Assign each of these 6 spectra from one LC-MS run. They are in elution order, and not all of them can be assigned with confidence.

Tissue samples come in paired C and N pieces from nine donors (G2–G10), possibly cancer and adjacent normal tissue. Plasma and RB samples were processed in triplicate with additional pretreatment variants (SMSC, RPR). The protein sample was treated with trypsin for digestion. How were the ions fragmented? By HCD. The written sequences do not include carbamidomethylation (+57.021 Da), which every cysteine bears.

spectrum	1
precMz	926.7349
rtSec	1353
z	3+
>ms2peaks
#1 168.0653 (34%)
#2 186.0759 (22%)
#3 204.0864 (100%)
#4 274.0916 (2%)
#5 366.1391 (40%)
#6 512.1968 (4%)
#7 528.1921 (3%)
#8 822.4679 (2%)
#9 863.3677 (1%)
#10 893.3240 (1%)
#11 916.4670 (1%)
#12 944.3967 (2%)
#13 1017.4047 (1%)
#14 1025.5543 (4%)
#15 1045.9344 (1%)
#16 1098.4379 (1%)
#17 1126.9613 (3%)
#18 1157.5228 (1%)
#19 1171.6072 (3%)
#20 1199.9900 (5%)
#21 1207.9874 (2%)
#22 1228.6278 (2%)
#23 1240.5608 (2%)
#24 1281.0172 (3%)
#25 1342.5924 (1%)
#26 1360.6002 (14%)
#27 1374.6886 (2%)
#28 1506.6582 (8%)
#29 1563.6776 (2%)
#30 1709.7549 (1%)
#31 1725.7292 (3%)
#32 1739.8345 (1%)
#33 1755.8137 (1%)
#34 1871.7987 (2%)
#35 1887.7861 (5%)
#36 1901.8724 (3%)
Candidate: unassigned
Precursor neutral mass: 2777.183 Da

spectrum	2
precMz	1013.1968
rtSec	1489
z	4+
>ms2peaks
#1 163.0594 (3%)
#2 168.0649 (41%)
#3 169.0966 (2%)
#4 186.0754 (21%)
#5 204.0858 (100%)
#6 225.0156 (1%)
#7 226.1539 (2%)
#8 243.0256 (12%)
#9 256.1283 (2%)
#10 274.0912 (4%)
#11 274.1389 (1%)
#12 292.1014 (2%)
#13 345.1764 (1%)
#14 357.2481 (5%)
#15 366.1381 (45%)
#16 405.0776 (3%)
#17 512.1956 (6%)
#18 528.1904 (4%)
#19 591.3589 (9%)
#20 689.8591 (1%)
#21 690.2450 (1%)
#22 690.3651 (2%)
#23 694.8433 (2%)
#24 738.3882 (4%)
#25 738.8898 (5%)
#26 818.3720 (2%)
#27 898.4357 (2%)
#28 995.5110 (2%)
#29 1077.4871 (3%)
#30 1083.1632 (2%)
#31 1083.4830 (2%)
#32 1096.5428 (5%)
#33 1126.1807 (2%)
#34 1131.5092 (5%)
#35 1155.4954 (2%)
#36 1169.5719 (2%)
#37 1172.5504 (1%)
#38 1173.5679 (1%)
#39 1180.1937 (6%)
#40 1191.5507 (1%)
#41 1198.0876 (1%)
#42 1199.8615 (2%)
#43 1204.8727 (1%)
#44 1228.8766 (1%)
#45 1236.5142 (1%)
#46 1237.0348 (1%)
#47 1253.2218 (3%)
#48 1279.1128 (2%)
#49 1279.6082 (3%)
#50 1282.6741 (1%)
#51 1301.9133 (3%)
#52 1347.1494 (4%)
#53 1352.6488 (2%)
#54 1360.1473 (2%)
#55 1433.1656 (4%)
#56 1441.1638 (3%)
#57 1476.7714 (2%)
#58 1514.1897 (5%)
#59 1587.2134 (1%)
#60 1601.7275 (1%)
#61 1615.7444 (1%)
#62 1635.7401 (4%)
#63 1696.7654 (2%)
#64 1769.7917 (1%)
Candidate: no confident match
Precursor neutral mass: 4048.758 Da

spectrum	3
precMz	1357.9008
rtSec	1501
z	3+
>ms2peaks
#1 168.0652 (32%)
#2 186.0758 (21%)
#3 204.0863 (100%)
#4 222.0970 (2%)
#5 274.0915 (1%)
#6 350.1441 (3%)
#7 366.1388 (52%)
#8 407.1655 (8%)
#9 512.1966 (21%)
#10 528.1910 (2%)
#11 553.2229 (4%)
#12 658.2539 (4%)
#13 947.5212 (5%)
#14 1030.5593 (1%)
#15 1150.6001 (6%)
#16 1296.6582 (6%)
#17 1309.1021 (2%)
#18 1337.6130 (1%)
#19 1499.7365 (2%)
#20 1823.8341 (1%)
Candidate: unidentified
Precursor neutral mass: 4070.681 Da

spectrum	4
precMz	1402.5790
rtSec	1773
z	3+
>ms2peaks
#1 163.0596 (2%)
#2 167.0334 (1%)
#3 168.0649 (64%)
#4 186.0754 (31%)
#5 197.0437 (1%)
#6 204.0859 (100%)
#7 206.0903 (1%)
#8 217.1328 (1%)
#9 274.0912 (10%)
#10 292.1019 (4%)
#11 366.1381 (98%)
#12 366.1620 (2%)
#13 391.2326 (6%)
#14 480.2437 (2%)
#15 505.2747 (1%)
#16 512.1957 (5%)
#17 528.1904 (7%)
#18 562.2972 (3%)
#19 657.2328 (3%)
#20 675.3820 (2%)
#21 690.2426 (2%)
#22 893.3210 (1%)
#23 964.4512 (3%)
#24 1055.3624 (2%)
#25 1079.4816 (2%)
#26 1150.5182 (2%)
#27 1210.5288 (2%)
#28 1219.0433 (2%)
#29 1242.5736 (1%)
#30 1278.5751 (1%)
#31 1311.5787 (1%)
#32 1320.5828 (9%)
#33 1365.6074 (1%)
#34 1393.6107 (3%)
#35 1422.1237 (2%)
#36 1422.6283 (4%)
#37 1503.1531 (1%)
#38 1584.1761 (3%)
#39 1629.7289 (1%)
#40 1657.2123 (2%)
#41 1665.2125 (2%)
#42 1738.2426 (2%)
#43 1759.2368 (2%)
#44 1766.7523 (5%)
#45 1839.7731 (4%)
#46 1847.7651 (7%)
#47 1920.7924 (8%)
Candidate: QLSCVANQNGSQADCELGNPFK, glycosylated (about 1769 Da of glycan, composition uncertain) - highly likely
Precursor neutral mass: 4204.715 Da
Marked peaks: 168.0649 -> HexNAc-2H2O oxonium, 186.0754 -> HexNAc-H2O oxonium, 204.0859 -> HexNAc oxonium, 366.1381 -> HexHexNAc oxonium, 391.2326 -> y3, 505.2747 -> y4, 512.1957 -> HexHexNAcFuc oxonium, 528.1904 -> Hex2HexNAc oxonium, 562.2972 -> y5, 675.3820 -> y6, 964.4512 -> y8, 1079.4816 -> y9, 1150.5182 -> y10, 1219.0433 -> Y0^2+, 1278.5751 -> y11, 1320.5828 -> Y1^2+, 1365.6074 -> y12, 1393.6107 -> Y1+Fuc^2+, 1422.1237 -> Y2^2+, 1422.6283 -> y13, 1503.1531 -> Y3^2+, 1584.1761 -> Y4^2+, 1665.2125 -> Y5^2+

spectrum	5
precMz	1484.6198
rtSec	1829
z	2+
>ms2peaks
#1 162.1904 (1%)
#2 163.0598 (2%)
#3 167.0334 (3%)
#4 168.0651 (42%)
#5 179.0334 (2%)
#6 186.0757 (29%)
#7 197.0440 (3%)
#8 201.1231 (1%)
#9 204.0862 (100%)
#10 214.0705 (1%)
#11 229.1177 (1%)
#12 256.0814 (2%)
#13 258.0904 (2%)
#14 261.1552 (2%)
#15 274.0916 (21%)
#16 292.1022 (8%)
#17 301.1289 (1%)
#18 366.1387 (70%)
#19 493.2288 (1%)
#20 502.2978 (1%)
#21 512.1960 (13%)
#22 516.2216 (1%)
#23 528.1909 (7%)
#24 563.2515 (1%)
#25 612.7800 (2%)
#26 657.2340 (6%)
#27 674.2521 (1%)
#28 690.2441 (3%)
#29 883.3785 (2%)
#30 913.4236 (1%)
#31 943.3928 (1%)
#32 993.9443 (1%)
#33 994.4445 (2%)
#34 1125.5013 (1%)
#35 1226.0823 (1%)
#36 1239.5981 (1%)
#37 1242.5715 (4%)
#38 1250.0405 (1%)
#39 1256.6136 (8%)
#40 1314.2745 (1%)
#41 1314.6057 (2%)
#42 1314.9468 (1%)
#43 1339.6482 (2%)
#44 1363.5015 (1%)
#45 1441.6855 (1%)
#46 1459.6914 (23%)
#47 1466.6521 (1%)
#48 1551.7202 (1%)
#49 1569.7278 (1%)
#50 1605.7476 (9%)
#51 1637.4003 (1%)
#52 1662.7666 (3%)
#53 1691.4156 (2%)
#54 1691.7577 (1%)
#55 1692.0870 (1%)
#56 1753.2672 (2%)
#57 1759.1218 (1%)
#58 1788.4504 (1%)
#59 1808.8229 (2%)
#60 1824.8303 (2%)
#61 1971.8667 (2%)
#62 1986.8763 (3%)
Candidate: DIYTFDGALNK plus an N-glycan near 1712 Da; its composition is open - highly likely
Precursor neutral mass: 2967.225 Da
Marked peaks: 168.0651 -> HexNAc-2H2O oxonium, 186.0757 -> HexNAc-H2O oxonium, 201.1231 -> a2, 204.0862 -> HexNAc oxonium, 229.1177 -> b2, 261.1552 -> y2, 366.1387 -> HexHexNAc oxonium, 493.2288 -> b4, 502.2978 -> y5, 512.1960 -> HexHexNAcFuc oxonium, 528.1909 -> Hex2HexNAc oxonium, 883.3785 -> b8, 993.9443 -> Y4^2+, 994.4445 -> Y4^2+ isotope, 1256.6136 -> Y0, 1459.6914 -> Y1, 1605.7476 -> Y1+Fuc, 1662.7666 -> Y2, 1808.8229 -> Y2+Fuc, 1824.8303 -> Y3, 1986.8763 -> Y4

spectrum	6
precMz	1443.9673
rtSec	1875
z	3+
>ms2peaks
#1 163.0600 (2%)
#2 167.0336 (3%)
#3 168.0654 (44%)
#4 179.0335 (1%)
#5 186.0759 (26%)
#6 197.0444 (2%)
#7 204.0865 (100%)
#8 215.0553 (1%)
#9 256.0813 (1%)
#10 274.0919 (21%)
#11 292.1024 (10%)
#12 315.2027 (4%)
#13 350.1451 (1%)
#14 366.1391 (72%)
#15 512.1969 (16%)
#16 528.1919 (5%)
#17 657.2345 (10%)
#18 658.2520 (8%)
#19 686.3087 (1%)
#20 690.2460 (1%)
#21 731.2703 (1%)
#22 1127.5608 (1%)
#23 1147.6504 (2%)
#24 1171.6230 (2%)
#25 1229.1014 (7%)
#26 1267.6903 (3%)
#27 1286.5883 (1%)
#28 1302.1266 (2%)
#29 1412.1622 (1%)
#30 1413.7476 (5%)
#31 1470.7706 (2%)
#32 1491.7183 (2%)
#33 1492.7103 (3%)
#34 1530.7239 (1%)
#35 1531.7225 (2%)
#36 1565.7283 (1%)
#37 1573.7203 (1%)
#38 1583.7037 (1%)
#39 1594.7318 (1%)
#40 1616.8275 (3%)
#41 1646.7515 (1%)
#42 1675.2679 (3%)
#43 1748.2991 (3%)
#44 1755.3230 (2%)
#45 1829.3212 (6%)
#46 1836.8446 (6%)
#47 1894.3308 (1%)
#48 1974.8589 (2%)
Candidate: unknown
Precursor neutral mass: 4328.880 Da